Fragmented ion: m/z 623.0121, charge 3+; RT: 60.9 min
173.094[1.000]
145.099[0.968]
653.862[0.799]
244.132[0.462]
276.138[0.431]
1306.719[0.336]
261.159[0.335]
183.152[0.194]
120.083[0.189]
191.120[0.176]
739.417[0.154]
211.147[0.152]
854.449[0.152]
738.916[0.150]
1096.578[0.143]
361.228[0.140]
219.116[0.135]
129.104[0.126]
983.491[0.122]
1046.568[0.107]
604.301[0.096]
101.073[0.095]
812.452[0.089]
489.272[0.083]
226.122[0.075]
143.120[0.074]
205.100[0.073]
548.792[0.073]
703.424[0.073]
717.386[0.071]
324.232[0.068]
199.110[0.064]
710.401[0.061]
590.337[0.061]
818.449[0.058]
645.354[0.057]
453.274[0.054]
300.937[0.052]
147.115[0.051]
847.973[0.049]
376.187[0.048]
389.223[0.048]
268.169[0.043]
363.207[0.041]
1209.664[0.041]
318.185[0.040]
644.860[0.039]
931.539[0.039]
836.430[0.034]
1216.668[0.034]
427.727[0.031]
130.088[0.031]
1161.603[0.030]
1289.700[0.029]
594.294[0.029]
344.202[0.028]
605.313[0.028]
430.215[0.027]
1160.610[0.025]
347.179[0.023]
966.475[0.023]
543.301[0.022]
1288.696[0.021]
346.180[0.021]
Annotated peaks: 147.115 y1, 261.159 y2, 376.187 y3, 489.272 y4, 604.301 y5, 717.386 y6, 854.449 y7, 427.727 y7^2, 983.491 y8, 1096.578 y9, 548.792 y9^2, 1209.664 y10, 1306.719 y11, 653.862 y11^2, 710.401 y12^2, 738.916 y13^2, 812.452 y14^2, 847.973 y15^2, 173.094 b2, 244.132 b3, 129.104 y1-18, 130.088 y1-17, 836.430 y7-18, 1288.696 y11-18, 1289.700 y11-17, 644.860 y11-18^2, 645.354 y11-17^2, 226.122 b3-18, 430.215 b5-18, 543.301 b6-18, 145.099 a2, 183.152 int LP-28, 191.120 int AF-28, 205.100 int FG, 211.147 int LP, 219.116 int AF, 268.169 int GLP, 276.138 int AFG, 318.185 int FGL, 324.232 int LPI, 347.179 int AAFG, 389.223 int AFGL, 453.274 int PILE, 590.337 int PILEH, 703.424 int PILEHI, 120.083 F immonium, 739.417 y13^2 13C
Suggested sequence: TAAFGLPILEHIDLDNK - 99%
PTMs: none
Elemental formula: C85H135N21O26
Monoisotopic mass: 1865.9887 Da
Precursor error: +13.8 ppm
Intensity explained: 89%
Observed mass: 1866.014 Da

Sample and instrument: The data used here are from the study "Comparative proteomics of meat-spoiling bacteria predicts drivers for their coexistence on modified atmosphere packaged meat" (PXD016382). Sample conditions: material: bacterial cells; medium: meat simulation medium; time: exponential growth phase. Protease: trypsin. Instrument = Q Exactive HF-X; fragmentation = HCD.